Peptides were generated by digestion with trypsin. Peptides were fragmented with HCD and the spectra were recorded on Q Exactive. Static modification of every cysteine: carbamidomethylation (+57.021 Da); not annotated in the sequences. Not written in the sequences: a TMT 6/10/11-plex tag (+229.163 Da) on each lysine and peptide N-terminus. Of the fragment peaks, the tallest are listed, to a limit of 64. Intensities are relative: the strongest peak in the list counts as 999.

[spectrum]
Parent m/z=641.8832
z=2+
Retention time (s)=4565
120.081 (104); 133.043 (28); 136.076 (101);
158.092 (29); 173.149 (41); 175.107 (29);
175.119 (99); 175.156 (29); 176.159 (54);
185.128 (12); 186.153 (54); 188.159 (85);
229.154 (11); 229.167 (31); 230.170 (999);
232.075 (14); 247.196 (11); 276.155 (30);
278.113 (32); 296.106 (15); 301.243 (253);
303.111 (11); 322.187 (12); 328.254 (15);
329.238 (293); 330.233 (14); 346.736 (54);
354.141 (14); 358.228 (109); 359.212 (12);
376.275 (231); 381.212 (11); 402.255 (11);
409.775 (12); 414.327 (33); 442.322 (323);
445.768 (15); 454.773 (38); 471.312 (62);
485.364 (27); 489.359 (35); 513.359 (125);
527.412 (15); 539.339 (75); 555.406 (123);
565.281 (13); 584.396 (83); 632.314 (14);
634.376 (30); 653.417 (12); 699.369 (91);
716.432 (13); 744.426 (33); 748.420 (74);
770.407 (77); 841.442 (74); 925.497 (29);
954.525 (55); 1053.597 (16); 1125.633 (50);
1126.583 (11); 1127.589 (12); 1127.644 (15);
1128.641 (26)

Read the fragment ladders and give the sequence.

The precursor is at m/z 641.8832, its charge is 2+, and its neutral mass is 1281.752 Da.

The y ladder begins at 19.018 (water plus a proton) and is read from the C-terminus:
y1 376.275: +357.257 = K(+229.16)
y2 539.339: +163.064 = Y
y3 699.369: +160.030 = C(+57.02)
y4 770.407: +71.038 = A
y5 841.442: +71.035 = A
y6 954.525: +113.083 = L/I
The last y ion falls 328.23 short of MH+, which corresponds to V with the terminal +229.16

Series: b; read from: N-terminus; start: a proton (1.007):
b1 329.238: +328.231 = V with the terminal +229.16
b2 442.322: +113.084 = L/I
b3 513.359: +71.037 = A
b4 584.396: +71.037 = A
b5 744.426: +160.030 = C(+57.02)
From the last b ion up to MH+ less water: 520.32 = a gap that may be K(+229.16) + Y (this step gives no order)

For the matched peptide, VLAACYK, the calculated mass is 1281.752 Da. Note that the steps do not separate L from I.

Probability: 0.99
Assigned peaks: intact tag = 230.17 | b2+ = 442.32 | b1+ = 329.24 | a1+ = 301.24 | y1+ = 376.28 | b3+ = 513.36 | immonium Y = 136.08 | y3+ = 699.37 | b4+ = 584.40 | y4+ = 770.41 | y2+ = 539.34 | y5+ = 841.44 | y6+ = 954.53 | a2+ = 414.33 | b5+ = 744.43 | immonium C(cam) = 133.04 | a3+ = 485.36 | int AC = 232.08 | a5+ = 716.43 | int LA = 185.13 | int AAC = 303.11